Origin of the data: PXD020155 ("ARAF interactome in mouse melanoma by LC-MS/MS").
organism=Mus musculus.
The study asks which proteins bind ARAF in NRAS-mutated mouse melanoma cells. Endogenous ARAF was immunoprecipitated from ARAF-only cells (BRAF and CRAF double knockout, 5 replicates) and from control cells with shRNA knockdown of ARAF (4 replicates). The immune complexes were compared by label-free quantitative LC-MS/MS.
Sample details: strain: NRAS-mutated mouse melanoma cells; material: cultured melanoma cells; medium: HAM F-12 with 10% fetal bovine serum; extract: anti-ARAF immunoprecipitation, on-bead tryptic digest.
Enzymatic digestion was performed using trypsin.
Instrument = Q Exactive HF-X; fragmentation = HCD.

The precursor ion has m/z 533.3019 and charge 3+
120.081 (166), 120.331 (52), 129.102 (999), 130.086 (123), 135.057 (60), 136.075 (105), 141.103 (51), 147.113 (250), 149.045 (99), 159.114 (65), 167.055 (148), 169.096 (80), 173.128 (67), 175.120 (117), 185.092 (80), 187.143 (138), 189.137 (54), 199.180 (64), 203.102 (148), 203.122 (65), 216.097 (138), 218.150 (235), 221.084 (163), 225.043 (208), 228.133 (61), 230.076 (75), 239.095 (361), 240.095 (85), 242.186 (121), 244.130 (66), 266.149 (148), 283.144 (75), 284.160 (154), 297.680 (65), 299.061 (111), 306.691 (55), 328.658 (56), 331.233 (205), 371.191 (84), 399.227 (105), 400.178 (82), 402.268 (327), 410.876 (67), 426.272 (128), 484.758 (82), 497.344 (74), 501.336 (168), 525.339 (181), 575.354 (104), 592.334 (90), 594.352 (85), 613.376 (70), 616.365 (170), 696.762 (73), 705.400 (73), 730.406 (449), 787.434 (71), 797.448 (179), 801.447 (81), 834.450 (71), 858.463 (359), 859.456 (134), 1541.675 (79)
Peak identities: 147.113 -> y1; 218.150 -> y2; 331.233 -> y3; 402.268 -> y4; 501.336 -> y5; 616.365 -> y6; 730.406 -> y7; 801.447 -> y8; 858.463 -> y9; 242.186 -> b2; 426.272 -> b4; 525.339 -> b5; 306.691 -> b6^2; 797.448 -> b8; 399.227 -> b8^2; 129.102 -> y1-H2O; 130.086 -> y1-NH3; 484.758 -> y10-H2O^2; 594.352 -> b6-H2O; 297.680 -> b6-H2O^2; 497.344 -> a5; 266.149 -> internal PSV-H2O; 284.160 -> internal PSV; 371.191 -> internal PSVS; 400.178 -> internal ANDV
Sequence: KLPSVSQGANDVALAK
Posterior probability: 0.99
Modifications: none
Theoretical neutral mass: 1596.8835 Da
Error: +0.2 ppm
Explained intensity: 56%
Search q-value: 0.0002
Protein: Cytospin-A (Specc1l, Q2KN98)
Protein's organism: Mus musculus
Precursor neutral mass: 1596.884 Da
Order not fixed by the main ion series: K1-L2, P3-S4